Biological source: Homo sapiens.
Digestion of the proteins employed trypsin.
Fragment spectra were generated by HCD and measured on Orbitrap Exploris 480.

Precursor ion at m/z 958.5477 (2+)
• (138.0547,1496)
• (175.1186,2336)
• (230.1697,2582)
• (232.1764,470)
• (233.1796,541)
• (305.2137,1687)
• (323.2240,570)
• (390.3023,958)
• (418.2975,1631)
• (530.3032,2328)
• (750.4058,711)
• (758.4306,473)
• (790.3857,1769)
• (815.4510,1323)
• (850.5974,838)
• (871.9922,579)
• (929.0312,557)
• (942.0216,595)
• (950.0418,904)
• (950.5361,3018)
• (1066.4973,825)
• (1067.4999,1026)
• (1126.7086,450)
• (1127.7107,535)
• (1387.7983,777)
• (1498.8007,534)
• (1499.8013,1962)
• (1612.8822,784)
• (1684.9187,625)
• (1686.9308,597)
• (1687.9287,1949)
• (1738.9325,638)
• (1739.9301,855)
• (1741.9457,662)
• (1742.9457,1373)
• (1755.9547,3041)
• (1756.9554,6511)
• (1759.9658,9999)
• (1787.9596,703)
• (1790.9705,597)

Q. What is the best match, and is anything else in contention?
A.
#1 [TMTpro]-IK[TMTpro]FEMEQNLR	very strong

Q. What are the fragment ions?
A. y1 = 175.1186 | cleaved tag = 305.2137 | a1 = 390.3023 | b1 = 418.2975 | y4 = 530.3032 | y6 = 790.3857 | b2 = 850.5974 | prec-NH3 2+ = 950.0418 | y8 = 1066.4973 | y8 13C = 1067.4999 | b4 = 1126.7086 | b4 13C = 1127.7107 | y9 = 1498.8007

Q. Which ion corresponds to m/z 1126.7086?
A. The ion b4 gives the peak at m/z 1126.7086; it corresponds to the first 4 residues (IKFE), charge 1+.

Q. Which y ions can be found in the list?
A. y1, y4, y6, y8 and y9.

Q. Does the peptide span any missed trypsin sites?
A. 1 (after K2).